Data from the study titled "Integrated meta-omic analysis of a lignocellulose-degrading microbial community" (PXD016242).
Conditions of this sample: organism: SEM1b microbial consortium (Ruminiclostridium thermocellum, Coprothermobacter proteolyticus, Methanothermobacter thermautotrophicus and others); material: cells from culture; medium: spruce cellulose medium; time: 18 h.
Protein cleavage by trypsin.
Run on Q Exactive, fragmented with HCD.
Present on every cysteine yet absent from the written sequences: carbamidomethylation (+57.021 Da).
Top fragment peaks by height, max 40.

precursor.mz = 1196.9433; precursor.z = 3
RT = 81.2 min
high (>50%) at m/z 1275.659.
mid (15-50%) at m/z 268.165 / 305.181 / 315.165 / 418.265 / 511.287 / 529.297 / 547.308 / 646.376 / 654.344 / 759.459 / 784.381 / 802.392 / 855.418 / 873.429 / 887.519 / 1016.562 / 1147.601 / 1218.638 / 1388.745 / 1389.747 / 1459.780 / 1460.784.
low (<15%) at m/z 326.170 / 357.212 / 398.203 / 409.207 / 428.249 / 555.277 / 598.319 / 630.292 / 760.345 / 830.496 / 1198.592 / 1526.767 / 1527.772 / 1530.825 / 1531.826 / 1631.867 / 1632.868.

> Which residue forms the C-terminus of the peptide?
K (lysine).

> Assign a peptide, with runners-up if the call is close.
ITAAATSGEAPDITQVGSTWTAAIGAMEGALVELTGK [high]

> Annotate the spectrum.
268.165 [b3-H2O]; 305.181 [y3]; 315.165 [internal TAAA]; 326.170 [internal PDI]; 357.212 [b4]; 418.265 [y4]; 428.249 [b5]; 511.287 [b6-H2O]; 529.297 [b6]; 547.308 [y5]; 555.277 [internal PDITQ]; 598.319 [b7-H2O]; 646.376 [y6]; 654.344 [internal PDITQV]; 759.459 [y7]; 784.381 [b9-H2O]; 802.392 [b9]; 830.496 [y8]; 855.418 [b10-H2O]; 873.429 [b10]; 887.519 [y9]; 1016.562 [y10]; 1147.601 [y11]; 1198.592 [b13]; 1218.638 [y12]; 1275.659 [y13]; 1388.745 [y14]; 1389.747 [y14 iso1]; 1459.780 [y15]; 1460.784 [y15 iso1]; 1526.767 [b16]; 1527.772 [b16 iso1]; 1530.825 [y16]; 1531.826 [y16 iso1]; 1631.867 [y17]; 1632.868 [y17 iso1]

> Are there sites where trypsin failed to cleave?
There are none.

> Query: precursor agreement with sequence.
Calculation gives m/z 1196.9416, hence an error of +1.4 ppm.

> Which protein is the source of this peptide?
Extracellular solute-binding protein family 1 (Cthe_1020, A3DE73, Acetivibrio thermocellus), residues 97 to 133.